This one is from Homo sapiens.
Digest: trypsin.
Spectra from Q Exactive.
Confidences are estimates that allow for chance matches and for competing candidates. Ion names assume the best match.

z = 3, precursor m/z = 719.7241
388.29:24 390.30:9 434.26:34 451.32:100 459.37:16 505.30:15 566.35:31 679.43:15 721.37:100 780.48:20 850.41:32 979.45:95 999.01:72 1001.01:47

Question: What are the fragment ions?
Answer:
ion	m/z
y1	451.32
y2	566.35
y3	679.43
y4	780.48
b1	434.26
b2	505.30
b4	721.37
b5	850.41
b6	979.45

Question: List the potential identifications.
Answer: (+304.21)-EATDEELERTLDK(+304.21) - 99%

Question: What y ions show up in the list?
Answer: y1, y2, y3 and y4.

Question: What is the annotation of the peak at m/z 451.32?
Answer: m/z 451.32 is labelled y1, which refers to the last residue (K), charge 1+.